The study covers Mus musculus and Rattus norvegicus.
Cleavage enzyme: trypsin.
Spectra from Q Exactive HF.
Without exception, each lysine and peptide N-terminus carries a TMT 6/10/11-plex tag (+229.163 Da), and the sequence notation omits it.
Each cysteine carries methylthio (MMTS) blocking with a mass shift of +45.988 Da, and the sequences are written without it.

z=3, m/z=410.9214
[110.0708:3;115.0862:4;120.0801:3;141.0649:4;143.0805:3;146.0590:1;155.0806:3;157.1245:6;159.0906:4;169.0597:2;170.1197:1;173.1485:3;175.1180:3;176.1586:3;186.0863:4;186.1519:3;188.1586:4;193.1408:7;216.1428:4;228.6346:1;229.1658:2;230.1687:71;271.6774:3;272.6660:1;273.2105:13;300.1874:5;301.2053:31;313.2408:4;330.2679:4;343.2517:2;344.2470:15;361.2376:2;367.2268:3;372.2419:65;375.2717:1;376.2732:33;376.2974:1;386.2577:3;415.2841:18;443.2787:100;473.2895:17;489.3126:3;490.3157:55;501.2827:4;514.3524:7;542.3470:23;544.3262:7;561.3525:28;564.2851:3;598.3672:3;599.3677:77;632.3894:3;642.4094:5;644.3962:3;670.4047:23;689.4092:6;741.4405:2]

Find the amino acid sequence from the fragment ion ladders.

The precursor m/z of 410.9214 at charge 3+ translates to a neutral mass of 1229.742 Da.

y series (read from the C-terminus; start 19.018, water plus a proton):
y1 376.2732: +357.2554 = K(+229.16)
y2 490.3157: +114.0425 = N
y3 561.3525: +71.0368 = A
y4 632.3894: +71.0369 = A
y5 689.4092: +57.0198 = G
MH+ minus the last y ion: 541.34 = a gap of unknown composition

b series read N-terminus first; origin at a proton (1.007):
b1 301.2053: +300.1980 = A with the terminal +229.16
b2 372.2419: +71.0366 = A
b3 443.2787: +71.0368 = A
b4 542.3470: +99.0683 = V
b5 599.3677: +57.0207 = G
b6 670.4047: +71.0370 = A
b7 741.4405: +71.0358 = A
The last b ion falls 471.30 short of MH+ minus water, which corresponds to perhaps K(+229.16) + N (order unknown)

Matched peptide: AAAVGAANK. Calculated mass: 1229.750 Da.

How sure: near certain
What each peak is: b3 = 443.2787; b5 = 599.3677; cleaved tag = 230.1687; b2 = 372.2419; y2 = 490.3157; y1 = 376.2732; b1 = 301.2053; y3 = 561.3525; b6 = 670.4047; b4 = 542.3470; a3 = 415.2841; y2-NH3 = 473.2895; a2 = 344.2470; a1 = 273.2105; y3-NH3 = 544.3262; a4 = 514.3524; y5 = 689.4092; a6 = 642.4094; int. AA-CO = 115.0862; int. AN = 186.0863; y4 = 632.3894; int. AA = 143.0805; b7 = 741.4405; y3-NH3²⁺ = 272.6660